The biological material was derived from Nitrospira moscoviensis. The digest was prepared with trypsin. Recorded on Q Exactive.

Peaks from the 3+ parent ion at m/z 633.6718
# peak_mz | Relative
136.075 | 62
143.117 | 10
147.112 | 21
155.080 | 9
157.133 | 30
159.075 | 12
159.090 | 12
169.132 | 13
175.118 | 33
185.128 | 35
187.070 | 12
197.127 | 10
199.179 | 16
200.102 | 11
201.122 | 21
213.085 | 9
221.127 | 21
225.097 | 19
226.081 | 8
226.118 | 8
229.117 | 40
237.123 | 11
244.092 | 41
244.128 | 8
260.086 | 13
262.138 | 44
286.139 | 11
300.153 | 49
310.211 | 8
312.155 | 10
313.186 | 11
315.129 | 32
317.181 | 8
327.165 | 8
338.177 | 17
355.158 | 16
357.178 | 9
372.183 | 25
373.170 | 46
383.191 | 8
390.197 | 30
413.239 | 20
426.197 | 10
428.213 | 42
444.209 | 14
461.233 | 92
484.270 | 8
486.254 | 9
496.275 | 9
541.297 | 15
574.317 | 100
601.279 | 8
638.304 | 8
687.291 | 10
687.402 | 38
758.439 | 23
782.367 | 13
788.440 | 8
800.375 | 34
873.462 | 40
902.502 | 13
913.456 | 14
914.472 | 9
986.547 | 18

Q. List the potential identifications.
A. IADQISDGILDAIIAQDK (99%)

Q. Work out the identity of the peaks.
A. [(147.112, "y_1"), (157.133, "a_2"), (159.075, "int. AD-28"), (185.128, "b_2"), (187.070, "int. AD"), (200.102, "int. AQ"), (201.122, "int. IS"), (229.117, "int. LD"), (244.092, "int. DQ"), (244.128, "y_2-18"), (260.086, "int. SDG"), (262.138, "y_2"), (286.139, "int. DGI"), (300.153, "b_3"), (313.186, "int. IAQ"), (315.129, "int. ADQ"), (357.178, "int. DQI"), (372.183, "y_3-18"), (373.170, "y_3-17"), (390.197, "y_3"), (413.239, "int. ILDA"), (428.213, "b_4"), (444.209, "y_4-17"), (461.233, "y_4"), (541.297, "b_5"), (574.317, "y_5"), (687.402, "y_6"), (758.439, "y_7"), (782.367, "b_8-18"), (800.375, "b_8"), (873.462, "y_8"), (913.456, "b_9"), (986.547, "y_9")]

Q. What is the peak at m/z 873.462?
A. The ion y_8 gives the peak at m/z 873.462; it corresponds to the last 8 residues (DAIIAQDK), charge 1+.

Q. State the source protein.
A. S-adenosylmethionine synthase (metK, A0A0K2G880), residues 20 to 37.

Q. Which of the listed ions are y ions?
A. y1, y2, y3, y4, y5, y6, y7, y8 and y9.

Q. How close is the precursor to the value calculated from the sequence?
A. Computed m/z 633.6738, giving -3.2 ppm error.